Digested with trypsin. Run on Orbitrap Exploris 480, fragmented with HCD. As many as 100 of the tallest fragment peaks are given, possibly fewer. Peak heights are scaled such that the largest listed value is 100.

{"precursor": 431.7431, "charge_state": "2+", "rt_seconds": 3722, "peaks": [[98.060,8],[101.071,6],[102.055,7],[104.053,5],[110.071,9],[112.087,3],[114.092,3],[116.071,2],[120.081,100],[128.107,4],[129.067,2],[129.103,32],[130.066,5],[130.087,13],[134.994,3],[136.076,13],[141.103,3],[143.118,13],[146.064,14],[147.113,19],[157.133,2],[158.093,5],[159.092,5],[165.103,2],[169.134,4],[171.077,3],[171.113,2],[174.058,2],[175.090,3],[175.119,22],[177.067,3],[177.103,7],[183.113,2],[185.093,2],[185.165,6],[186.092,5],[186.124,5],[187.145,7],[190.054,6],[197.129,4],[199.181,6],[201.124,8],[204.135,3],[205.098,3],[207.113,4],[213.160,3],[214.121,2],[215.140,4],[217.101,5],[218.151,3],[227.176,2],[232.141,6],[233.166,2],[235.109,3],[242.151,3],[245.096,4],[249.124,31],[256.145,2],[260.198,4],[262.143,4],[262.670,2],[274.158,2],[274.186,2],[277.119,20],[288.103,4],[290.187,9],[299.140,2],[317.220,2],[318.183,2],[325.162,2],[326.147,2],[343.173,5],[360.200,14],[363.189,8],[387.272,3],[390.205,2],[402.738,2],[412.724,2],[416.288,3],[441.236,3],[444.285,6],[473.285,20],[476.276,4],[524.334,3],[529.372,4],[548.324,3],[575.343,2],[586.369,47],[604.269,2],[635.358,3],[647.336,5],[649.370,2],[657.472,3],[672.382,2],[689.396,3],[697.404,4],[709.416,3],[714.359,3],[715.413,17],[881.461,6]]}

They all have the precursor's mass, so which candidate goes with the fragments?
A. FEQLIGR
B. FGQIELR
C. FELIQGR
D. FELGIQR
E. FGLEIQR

Answer: C

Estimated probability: 99%
Fragment assignments:
101.071: immonium Q
102.055: immonium E
112.087: immonium R-NH3
120.081: immonium F
158.093: y1-NH3
175.119: y1
199.181: int(LI-CO)
227.176: int(LI)
232.141: y2
242.151: int(IQ)
249.124: a2
277.119: b2
343.173: y3-NH3
360.200: y3
390.205: b3
473.285: y4
586.369: y5
697.404: y6-H2O
715.413: y6